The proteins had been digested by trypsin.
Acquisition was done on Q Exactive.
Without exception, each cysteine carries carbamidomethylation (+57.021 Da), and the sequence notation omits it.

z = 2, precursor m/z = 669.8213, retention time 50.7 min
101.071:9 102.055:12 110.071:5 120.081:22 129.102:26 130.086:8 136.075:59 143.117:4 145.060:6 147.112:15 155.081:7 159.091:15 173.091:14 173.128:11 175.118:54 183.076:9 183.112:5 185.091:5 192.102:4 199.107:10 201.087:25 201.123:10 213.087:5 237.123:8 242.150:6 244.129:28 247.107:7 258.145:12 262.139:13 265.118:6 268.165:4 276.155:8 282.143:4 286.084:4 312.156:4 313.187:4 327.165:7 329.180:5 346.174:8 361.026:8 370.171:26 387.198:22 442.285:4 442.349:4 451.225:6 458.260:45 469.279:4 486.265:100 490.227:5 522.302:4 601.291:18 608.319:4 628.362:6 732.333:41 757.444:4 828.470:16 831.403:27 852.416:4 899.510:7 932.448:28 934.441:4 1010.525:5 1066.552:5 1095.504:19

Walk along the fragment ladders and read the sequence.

With m/z 669.8213 and charge 2+, the precursor has a neutral mass of 1337.628 Da.

Starting from water plus a proton (19.018), the y series reads from the C-terminus:
y1 175.118: +156.100 = R
y3 387.198: +212.080 = a gap that may be D + P (this step gives no order)
y4 486.265: +99.067 = V
y5 601.291: +115.026 = D
y6 732.333: +131.042 = M
y7 831.403: +99.070 = V
y8 932.448: +101.045 = T
y9 1095.504: +163.056 = Y
What is left from the last y ion to MH+: 243.13 = a gap that may be D + K, or R + S (this step gives no order)

Series: b; read from: N-terminus; start: a proton (1.007):
b2 145.060: +144.053 = a gap that may be G + S (this step gives no order)
b3 244.129: +99.069 = V

So far the sequence reads <144.053>VYTVMDV<212.080>R, with masses in place of the unread parts.

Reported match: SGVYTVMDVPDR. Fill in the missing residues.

144.053 Da is SG, whose residues add up to 144.053.
212.080 Da is PD, whose residues add up to 212.080.
Calculated mass 1337.629 Da; observed 1337.628 Da.

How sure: 99%
Ions assigned:
136.075 Y immonium
145.060 b2
173.128 internal TV-CO
175.118 y1
183.112 internal TV-H2O
185.091 internal PD-CO
201.123 internal TV
213.087 internal PD
237.123 internal YT-CO
244.129 b3
247.107 internal YT-H2O
265.118 internal YT
312.156 internal DVP
370.171 y3-NH3
387.198 y3
486.265 y4
490.227 b5-H2O
601.291 y5
732.333 y6
831.403 y7
932.448 y8
1095.504 y9